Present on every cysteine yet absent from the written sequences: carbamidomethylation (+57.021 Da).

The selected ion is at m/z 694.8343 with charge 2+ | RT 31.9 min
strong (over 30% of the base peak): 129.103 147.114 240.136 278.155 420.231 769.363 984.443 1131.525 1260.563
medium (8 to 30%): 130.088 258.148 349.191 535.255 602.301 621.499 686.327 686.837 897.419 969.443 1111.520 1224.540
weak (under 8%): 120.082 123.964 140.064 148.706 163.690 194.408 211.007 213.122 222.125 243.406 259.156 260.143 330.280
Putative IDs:
* KEFSQSFDAAMK, probability 99%
Modified residues: none
Formula: C61H93N15O20S
Monoisotopic mass: 1387.6442 Da
Precursor mass error: +7.1 ppm
Bonds covered: 10 of 11
Protein: Ubiquitin carboxyl-terminal hydrolase isozyme L5 (UCHL5, Q9Y5K5)
Residues: 115-126
Organism: Homo sapiens
Measured neutral mass: 1387.654 Da
Residues the ladder does not order: S6-F7
Fragment annotation: 147.114 is y1, 278.155 is y2, 349.191 is y3, 420.231 is y4, 535.255 is y5, 769.363 is y7, 897.419 is y8, 984.443 is y9, 1131.525 is y10, 1260.563 is y11, 258.148 is b2, 969.443 is b8, 1111.520 is b10, 129.103 is y1-H2O, 130.088 is y1-NH3, 260.143 is y2-H2O, 240.136 is b2-H2O, 602.301 is b5-H2O, 1224.540 is b11-H2O, 686.327 is precursor-NH3++, 120.082 is imm(F)

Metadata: Organism of origin: Homo sapiens. The data were collected using HCD fragmentation.